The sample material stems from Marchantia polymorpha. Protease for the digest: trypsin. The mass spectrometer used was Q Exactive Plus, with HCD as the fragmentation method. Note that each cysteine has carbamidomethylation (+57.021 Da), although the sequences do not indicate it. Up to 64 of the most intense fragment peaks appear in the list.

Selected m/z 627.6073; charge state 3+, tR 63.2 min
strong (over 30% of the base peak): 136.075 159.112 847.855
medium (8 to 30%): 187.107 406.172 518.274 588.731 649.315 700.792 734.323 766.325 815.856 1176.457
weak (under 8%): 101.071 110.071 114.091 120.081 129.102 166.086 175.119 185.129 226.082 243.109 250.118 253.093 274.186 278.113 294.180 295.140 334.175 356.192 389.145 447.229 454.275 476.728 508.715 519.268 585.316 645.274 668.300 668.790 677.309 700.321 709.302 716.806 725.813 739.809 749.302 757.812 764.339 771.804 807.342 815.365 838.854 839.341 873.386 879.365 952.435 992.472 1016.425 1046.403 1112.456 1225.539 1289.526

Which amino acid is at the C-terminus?
Arginine, R.

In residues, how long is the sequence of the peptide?
15 amino acid residues.

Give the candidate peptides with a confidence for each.
SVYNQLCHDDMPM(+15.99)VR
Confidence: 98%

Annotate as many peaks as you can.
mz,ion
175.119,y(1)
274.186,y(2)
518.274,y(4)
649.315,y(5)
764.339,y(6)
879.365,y(7)
1016.425,y(8)
508.715,y(8)^2
1176.457,y(9)
588.731,y(9)^2
645.274,y(10)^2
709.302,y(11)^2
766.325,y(12)^2
847.855,y(13)^2
187.107,b(2)
454.275,y(4)-CH4SO
585.316,y(5)-CH4SO
815.365,y(7)-CH4SO
1112.456,y(9)-CH4SO
1225.539,y(10)-CH4SO
700.792,y(11)-NH3^2
734.323,y(12)-CH4SO^2
757.812,y(12)-NH3^2
815.856,y(13)-CH4SO^2
838.854,y(13)-H2O^2
839.341,y(13)-NH3^2
159.112,a(2)
243.109,internal NQ
250.118,internal YN-CO
253.093,internal HD
278.113,internal YN
356.192,internal NQL
406.172,internal YNQ
101.071,imm. Q
110.071,imm. H
136.075,imm. Y